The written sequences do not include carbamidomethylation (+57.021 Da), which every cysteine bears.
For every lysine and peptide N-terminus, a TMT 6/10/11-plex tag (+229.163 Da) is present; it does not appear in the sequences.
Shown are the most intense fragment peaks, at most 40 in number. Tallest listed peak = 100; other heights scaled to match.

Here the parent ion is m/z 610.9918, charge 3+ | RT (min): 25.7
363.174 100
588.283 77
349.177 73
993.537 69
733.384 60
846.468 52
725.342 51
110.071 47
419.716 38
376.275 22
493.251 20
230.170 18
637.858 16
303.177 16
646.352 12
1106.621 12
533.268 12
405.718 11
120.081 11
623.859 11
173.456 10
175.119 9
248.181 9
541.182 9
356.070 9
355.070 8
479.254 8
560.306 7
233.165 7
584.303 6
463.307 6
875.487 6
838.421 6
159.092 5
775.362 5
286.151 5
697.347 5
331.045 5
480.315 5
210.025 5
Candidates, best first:
* ENDHLFLSLTEQR [0.99]
Modifications: only the fixed ones
Formula: C77[13C]4H128N21[15N]O26
Calculated monoisotopic mass: 1829.9475 Da
Error: +3.3 ppm
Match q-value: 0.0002
Organism: Homo sapiens
Precursor neutral mass: 1829.954 Da
Stretches of unproven order: E1-D3, T10-E11
Identified fragments:
363.174 100 b4++
588.283 77 b3
349.177 73 none
993.537 69 y8
733.384 60 y6
846.468 52 y7
725.342 51 b4
110.071 47 Imm-H
419.716 38 b5++
376.275 22 none
493.251 20 b6++
230.170 18 cleaved tag
637.858 16 none
303.177 16 y2
646.352 12 y5
1106.621 12 y9
533.268 12 y4
405.718 11 none
120.081 11 Imm-F
623.859 11 none
173.456 10 none
175.119 9 y1
248.181 9 none
541.182 9 none
356.070 9 none
355.070 8 none
479.254 8 none
560.306 7 none
233.165 7 none
584.303 6 b8-H2O++
463.307 6 none
875.487 6 none
838.421 6 b5
159.092 5 none
775.362 5 none
286.151 5 y2-NH3
697.347 5 a4
331.045 5 none
480.315 5 none
210.025 5 none

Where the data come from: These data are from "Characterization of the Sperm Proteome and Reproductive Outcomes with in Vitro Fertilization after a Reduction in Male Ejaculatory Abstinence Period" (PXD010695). Sample from Homo sapiens. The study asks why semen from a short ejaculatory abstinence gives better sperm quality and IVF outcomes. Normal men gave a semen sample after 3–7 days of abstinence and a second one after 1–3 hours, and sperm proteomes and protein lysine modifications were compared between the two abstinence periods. Sperm proteins digested with trypsin; label-free LC-MS/MS proteomics and analysis of lysine modifications (trimethyl, butyryl, propionyl, malonyl). Conditions of this sample: material: sperm from semen; clinical group: normal. The digest was prepared with trypsin. How were the spectra acquired? On Orbitrap Fusion, using HCD.